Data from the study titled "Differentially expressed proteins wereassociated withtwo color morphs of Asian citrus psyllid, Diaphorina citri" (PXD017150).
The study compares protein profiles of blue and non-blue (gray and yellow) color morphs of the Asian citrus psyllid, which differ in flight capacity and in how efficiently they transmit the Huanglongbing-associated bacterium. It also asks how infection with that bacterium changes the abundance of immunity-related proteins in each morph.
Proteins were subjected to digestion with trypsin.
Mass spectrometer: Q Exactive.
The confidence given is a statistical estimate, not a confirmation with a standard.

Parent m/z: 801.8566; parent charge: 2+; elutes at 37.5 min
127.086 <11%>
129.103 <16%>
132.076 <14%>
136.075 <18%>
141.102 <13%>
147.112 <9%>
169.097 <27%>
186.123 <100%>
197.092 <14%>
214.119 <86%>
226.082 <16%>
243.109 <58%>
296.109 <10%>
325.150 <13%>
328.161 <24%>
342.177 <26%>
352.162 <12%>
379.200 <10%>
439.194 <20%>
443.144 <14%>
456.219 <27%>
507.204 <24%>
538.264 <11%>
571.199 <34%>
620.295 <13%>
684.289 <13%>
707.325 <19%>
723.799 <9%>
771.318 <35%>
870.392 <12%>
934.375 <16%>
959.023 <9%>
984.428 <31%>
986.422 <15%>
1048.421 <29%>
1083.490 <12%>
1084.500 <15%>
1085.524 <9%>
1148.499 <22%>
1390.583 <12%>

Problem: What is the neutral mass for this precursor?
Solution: First m/z − 1.00728, then × 2: 1601.699 Da.

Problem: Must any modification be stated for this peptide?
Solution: Yes. Modification(s): oxidation on M12 and methylthio (MMTS) blocking on C13.

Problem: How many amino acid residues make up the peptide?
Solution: Its length is 14 residues.

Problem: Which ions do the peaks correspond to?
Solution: 147.112 (y1) | 296.109 (y2) | 443.144 (y3) | 571.199 (y5) | 684.289 (y6) | 771.318 (y7) | 934.375 (y8) | 1048.421 (y9) | 214.119 (b2) | 328.161 (b3) | 456.219 (b4) | 129.103 (y1-H2O) | 507.204 (y5-CH4SO) | 707.325 (y7-CH4SO) | 984.428 (y9-CH4SO) | 1083.490 (y10-CH4SO) | 197.092 (b2-NH3) | 439.194 (b4-NH3) | 538.264 (b5-NH3) | 186.123 (a2) | 243.109 (int NQ) | 342.177 (int VNQ) | 136.075 (Y immonium) | 1084.500 (y10-CH4SO+i)

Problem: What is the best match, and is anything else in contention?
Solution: NVNQVNYSIGAM[Oxidation]C[Methylthio]K [very high, 99%]

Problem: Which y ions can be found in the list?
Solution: y1, y2, y3, y5, y6, y7, y8 and y9.

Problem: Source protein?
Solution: Myosin heavy chain, muscle-like isoform X2 (LOC103524328, A0A3Q0JLG5), residues 416 to 429.